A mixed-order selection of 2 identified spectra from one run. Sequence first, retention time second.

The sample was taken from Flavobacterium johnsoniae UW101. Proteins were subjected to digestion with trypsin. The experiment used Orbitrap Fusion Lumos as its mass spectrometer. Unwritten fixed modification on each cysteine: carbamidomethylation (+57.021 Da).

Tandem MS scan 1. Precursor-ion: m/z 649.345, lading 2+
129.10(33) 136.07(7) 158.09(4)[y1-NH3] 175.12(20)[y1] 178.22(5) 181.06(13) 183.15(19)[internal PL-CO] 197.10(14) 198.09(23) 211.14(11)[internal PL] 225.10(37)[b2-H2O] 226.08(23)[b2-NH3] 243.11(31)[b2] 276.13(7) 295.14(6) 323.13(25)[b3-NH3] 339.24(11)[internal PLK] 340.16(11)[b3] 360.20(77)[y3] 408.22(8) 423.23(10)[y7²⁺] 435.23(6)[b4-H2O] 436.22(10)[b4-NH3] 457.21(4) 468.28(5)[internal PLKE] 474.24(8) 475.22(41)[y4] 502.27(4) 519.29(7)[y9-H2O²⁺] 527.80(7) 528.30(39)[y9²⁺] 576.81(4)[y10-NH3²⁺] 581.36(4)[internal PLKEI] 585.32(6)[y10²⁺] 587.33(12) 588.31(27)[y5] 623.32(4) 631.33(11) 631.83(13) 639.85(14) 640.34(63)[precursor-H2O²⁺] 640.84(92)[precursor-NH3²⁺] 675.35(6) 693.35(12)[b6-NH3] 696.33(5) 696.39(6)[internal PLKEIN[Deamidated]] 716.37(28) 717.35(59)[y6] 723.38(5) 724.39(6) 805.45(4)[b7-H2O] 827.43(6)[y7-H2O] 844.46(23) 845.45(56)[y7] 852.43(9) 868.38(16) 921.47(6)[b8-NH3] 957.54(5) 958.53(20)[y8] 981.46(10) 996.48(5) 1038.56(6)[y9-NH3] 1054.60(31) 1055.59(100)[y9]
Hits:
1) QNPLKEIN[Deamidated]GQR, probability 0.98
Retention time: 24.9 min

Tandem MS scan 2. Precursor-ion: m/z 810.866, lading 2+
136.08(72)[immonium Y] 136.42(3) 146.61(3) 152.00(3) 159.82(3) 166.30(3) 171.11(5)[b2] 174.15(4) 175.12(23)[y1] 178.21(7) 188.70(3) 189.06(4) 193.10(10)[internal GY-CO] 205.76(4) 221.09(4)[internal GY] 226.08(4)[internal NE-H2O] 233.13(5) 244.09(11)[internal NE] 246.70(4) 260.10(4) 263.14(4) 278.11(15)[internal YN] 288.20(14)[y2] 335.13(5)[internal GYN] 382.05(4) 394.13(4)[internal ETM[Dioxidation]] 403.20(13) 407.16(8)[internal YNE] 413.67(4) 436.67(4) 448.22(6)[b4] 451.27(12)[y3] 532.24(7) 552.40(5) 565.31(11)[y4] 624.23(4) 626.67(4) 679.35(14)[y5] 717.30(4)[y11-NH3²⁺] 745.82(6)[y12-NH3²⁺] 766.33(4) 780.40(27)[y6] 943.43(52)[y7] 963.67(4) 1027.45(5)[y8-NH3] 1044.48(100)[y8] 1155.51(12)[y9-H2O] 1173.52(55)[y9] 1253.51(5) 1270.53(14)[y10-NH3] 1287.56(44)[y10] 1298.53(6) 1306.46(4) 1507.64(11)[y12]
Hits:
1) LGYNETM[Dioxidation]TNNYLR, probability 0.90
Retention time: 32.7 min